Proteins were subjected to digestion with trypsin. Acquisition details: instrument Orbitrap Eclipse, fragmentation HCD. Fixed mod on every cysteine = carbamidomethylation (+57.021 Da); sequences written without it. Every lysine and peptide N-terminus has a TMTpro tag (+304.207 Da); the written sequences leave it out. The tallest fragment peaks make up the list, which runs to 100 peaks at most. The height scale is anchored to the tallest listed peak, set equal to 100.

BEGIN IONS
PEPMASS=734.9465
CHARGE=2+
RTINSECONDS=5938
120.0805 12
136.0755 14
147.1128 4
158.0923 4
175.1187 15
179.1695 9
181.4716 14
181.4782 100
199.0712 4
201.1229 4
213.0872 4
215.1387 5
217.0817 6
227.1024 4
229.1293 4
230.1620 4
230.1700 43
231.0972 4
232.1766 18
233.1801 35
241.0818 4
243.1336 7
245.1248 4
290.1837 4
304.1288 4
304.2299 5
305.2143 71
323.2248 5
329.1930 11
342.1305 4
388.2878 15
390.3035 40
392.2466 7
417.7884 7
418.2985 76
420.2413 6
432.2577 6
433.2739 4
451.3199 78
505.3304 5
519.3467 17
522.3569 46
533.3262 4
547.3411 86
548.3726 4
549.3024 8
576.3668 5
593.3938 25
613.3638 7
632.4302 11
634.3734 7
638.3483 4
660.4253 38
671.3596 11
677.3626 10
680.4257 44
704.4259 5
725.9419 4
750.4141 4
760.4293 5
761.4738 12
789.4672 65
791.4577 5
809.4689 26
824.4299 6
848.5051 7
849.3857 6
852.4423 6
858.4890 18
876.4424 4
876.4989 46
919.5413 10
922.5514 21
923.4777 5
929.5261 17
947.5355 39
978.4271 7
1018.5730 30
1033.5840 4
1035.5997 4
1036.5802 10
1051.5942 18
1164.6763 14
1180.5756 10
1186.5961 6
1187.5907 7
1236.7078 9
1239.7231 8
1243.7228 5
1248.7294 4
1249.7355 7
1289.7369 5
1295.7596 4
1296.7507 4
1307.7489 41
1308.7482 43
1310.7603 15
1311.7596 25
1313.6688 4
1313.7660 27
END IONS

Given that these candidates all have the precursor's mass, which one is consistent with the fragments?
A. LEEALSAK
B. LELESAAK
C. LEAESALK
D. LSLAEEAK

It is B, LELESAAK. Matched ions (b and y): 8 for A, 14 for B, 6 for C and 7 for D.

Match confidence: 99%
Fragment assignments: 451.3199 (y1), 522.3569 (y2), 593.3938 (y3), 680.4257 (y4), 809.4689 (y5), 922.5514 (y6), 1051.5942 (y7), 418.2985 (b1), 547.3411 (b2), 660.4253 (b3), 789.4672 (b4), 876.4989 (b5), 947.5355 (b6), 1018.5730 (b7), 505.3304 (y2-NH3), 576.3668 (y3-NH3), 791.4577 (y5-H2O), 1033.5840 (y7-H2O), 858.4890 (b5-H2O), 929.5261 (b6-H2O), 390.3035 (a1), 519.3467 (a2), 632.4302 (a3), 761.4738 (a4), 848.5051 (a5), 919.5413 (a6), 725.9419 (prec-H2O++), 199.0712 (internal ES-H2O), 215.1387 (internal EL-CO), 217.0817 (internal ES), 243.1336 (internal EL), 305.2143 (intact tag)